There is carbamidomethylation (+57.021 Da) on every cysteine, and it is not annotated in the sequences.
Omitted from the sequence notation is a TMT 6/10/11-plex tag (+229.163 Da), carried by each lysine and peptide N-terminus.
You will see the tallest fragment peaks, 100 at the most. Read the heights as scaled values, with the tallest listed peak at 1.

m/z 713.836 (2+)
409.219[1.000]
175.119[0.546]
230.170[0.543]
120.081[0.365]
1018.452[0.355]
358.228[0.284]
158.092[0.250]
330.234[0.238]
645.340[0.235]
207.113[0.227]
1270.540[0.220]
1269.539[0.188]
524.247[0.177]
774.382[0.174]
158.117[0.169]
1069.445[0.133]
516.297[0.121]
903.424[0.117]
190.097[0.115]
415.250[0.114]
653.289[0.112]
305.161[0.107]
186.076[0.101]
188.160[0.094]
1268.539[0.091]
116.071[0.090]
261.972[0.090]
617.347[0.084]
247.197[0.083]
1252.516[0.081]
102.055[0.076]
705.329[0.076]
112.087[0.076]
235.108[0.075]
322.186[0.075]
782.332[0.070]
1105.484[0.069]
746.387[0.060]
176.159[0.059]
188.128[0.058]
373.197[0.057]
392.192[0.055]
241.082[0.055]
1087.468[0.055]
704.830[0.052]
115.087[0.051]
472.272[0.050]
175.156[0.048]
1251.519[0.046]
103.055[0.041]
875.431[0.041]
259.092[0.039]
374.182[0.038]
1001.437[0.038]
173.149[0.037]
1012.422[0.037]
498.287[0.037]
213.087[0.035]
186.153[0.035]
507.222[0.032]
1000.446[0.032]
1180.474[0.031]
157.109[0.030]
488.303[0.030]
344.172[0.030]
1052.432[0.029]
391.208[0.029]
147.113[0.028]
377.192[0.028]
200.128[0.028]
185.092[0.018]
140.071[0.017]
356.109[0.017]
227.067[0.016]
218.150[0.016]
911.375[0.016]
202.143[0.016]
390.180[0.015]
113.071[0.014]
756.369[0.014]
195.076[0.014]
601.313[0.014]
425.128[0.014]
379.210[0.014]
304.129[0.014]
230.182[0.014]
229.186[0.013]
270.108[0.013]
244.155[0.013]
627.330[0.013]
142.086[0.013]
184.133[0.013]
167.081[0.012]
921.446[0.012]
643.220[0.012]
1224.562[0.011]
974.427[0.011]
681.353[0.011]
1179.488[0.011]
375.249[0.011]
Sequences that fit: {"QGTEEEDSFR": "99%"}
Elemental formula: C56[13C]4H92N15[15N]O24
Monoisotopic mass: 1425.6575 Da
Protein match: Protein mono-ADP-ribosyltransferase PARP3 (Parp3, Q3ULW8)
Position in protein: 19-28
Neutral mass: 1425.657 Da
Order taken from the database: none
Peak labels:
* 102.055 = Imm-E
* 112.087 = Imm-R-NH3
* 120.081 = Imm-F
* 157.109 = y1-H2O+
* 158.092 = y1-NH3+
* 175.119 = y1+
* 207.113 = internal SF-CO
* 230.170 = whole tag
* 235.108 = internal SF
* 241.082 = internal EE-H2O
* 259.092 = internal EE
* 305.161 = y2-NH3+
* 322.186 = y2+
* 330.234 = a1+
* 358.228 = b1+
* 391.208 = y3-H2O+
* 392.192 = y3-NH3+
* 409.219 = y3+
* 415.250 = b2+
* 488.303 = a3+
* 498.287 = b3-H2O+
* 507.222 = y4-NH3+
* 516.297 = b3+
* 524.247 = y4+
* 617.347 = a4+
* 627.330 = b4-H2O+
* 645.340 = b4+
* 653.289 = y5+
* 704.830 = prec-H2O++
* 705.329 = prec-NH3++
* 746.387 = a5+
* 756.369 = b5-H2O+
* 774.382 = b5+
* 782.332 = y6+
* 875.431 = a6+
* 903.424 = b6+
* 911.375 = y7+
* 1000.446 = b7-H2O+
* 1012.422 = y8+
* 1018.452 = b7+
* 1069.445 = y9+
* 1087.468 = b8-H2O+
* 1105.484 = b8+

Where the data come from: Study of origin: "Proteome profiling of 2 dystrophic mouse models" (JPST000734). Species: Mus musculus. Recorded for this sample: strain: C57BL/6 background; material: tibialis anterior muscle; health: mixed: healthy and Duchenne muscular dystrophy models; time: 80 weeks of age; multiplexed genotypes: wild type, mdx, mdx52 (3 mice each); fraction: IEF fraction 16. Digest: trypsin. Fragmentation by HCD; spectra measured on Q Exactive.